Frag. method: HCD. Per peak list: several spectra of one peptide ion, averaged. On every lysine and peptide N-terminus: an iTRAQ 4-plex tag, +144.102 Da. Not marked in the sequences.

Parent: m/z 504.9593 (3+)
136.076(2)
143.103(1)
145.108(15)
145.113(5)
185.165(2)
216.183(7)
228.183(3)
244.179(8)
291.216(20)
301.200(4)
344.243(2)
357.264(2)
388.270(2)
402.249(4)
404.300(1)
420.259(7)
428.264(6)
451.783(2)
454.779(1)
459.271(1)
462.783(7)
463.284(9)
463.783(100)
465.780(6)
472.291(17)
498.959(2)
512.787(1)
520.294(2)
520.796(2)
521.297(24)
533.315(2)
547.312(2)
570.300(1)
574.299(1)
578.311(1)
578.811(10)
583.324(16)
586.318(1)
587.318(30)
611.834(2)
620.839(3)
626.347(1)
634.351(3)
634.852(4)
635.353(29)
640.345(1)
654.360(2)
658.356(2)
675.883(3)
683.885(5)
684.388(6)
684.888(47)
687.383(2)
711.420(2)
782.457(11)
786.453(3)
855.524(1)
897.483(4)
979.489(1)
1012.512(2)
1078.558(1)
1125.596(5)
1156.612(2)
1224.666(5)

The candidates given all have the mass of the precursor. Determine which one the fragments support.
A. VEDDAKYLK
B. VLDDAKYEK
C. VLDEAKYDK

Choice B, VLDDAKYEK. The matched b and y ions number 5 for A, 18 for B and 9 for C.

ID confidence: 0.99
Labelled peaks: 463.783 y5 2+; 587.318 b4; 635.353 y8 2+; 521.297 y6 2+; 291.216 y1; 472.291 b3; 583.324 y3; 145.108 whole tag; 578.811 y7 2+; 244.179 b1; 420.259 y2; 216.183 a1; 428.264 y4 2+; 465.780 b6 2+; 402.249 y2-H2O; 611.834 b8 2+; 498.959 parent-H2O 3+; 1156.612 y7; 357.264 b2; 344.243 internal AK; 547.312 b7 2+; 658.356 b5; 136.076 immonium Y; 459.271 internal DAK; 855.524 y4; 626.347 y8-H2O 2+; 574.299 internal DDAK; 512.787 y6-NH3 2+; 454.779 y5-H2O 2+; 640.345 b5-H2O; 570.300 y7-NH3 2+